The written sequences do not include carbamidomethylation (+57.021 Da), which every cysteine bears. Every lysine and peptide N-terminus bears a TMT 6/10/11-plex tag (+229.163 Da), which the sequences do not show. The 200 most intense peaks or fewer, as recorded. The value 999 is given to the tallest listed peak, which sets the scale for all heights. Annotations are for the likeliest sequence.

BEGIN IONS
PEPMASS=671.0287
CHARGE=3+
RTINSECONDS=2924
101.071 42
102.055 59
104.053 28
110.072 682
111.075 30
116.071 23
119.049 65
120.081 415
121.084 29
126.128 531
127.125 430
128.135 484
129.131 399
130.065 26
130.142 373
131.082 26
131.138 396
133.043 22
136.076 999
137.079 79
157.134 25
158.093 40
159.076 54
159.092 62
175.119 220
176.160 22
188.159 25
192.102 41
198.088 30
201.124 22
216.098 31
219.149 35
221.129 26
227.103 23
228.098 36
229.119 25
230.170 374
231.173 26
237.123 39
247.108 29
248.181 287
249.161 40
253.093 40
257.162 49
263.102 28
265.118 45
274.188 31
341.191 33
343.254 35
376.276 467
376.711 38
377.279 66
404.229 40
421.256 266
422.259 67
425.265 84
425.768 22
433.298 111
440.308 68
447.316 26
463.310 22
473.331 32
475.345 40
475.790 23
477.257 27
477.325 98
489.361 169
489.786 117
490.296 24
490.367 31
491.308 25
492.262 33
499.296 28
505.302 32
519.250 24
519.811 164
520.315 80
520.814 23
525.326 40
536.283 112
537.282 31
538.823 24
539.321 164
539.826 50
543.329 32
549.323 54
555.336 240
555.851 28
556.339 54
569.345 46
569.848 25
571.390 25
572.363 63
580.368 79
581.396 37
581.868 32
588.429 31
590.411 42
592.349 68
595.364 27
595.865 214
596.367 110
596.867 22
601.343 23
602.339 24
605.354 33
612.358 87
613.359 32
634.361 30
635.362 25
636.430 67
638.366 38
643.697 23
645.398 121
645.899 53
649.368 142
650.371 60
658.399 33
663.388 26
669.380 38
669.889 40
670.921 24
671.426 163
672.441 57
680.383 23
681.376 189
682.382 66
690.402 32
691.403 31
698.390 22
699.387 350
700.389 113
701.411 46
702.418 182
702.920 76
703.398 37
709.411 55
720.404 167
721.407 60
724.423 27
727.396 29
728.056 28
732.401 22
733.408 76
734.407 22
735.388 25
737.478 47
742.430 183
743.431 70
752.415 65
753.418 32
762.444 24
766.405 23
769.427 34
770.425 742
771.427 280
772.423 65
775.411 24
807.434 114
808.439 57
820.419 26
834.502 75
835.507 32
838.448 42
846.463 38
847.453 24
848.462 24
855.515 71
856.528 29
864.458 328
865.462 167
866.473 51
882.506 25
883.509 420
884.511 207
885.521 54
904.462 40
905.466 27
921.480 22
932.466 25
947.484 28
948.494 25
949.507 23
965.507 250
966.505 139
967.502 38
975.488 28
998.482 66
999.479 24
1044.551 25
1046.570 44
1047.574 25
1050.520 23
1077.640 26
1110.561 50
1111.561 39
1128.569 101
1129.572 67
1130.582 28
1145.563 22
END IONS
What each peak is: 175.119: y1 +R, 274.188: y2 +V, 421.256: y3 +F, 536.283: y4 +D, 649.368: y5 +L, 720.404: y6 +A, 807.434: y7 +S, 864.458: y8 +G, 965.507: y9 +T, 1128.569: y10 +Y, 440.308: b2 +PL, 555.336: b3 +D, 612.358: b4 +G, 699.387: b5 +S, 770.425: b6 +A, 883.509: b7 +L, 1046.570: b8 +Y, 158.093: y1-NH3, 257.162: y2-NH3, 1110.561: y10-H2O, 681.376: b5-H2O, 752.415: b6-H2O, 742.430: a6, 855.515: a7, 131.082: int(SA-CO), 159.076: int(SA), 198.088: int(GSA-H2O), 201.124: int(LD-CO), 216.098: int(GSA), 229.119: int(LD), 237.123: int(YT-CO), 247.108: int(YT-H2O), 263.102: int(DF), 265.118: int(YT), 120.081: immonium F, 136.076: immonium Y, 230.170: cleaved tag, 126.128: reporter ion, 127.125: reporter ion, 128.135: reporter ion, 129.131: reporter ion, 130.142: reporter ion, 131.138: reporter ion, 121.084: immonium F isotope, 137.079: immonium Y isotope, 231.173: cleaved tag isotope, 422.259: y3 isotope, 537.282: y4 isotope, 556.339: b3 isotope, 613.359: b4 isotope, 650.371: y5 isotope, 682.382: b5-H2O isotope, 700.389: b5 isotope, 721.407: y6 isotope, 743.431: a6 isotope, 753.418: b6-H2O isotope, 771.427: b6 isotope, 808.439: y7 isotope, 865.462: y8 isotope, 866.473: y8 2nd isotope, 884.511: b7 isotope, 885.521: b7 2nd isotope, 966.505: y9 isotope, 967.502: y9 2nd isotope, 1047.574: b8 isotope, 1111.561: y10-H2O isotope, 1129.572: y10 isotope, 1130.582: y10 2nd isotope
Peptide call: PLDGSALYTGSALDFVR (high)
Modified residues: only the fixed ones
Elemental formula: C88[13C]4H144N21[15N]O28
Theoretical neutral mass: 2010.0625 Da
Precursor error: +0.9 ppm
Bond coverage: 15 of 16
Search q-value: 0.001
Protein's organism: Homo sapiens
Measured neutral mass: 2010.064 Da

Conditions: The biological source of the sample is Homo sapiens. Sample details: run type: fraction series; material: synovial tissue; mixed groups: rheumatoid arthritis pools and osteoarthritis pools; extract: high pH reversed-phase peptide fraction. Enzymatic digestion was performed using trypsin. Fragmentation was carried out by HCD, with Q Exactive as the instrument.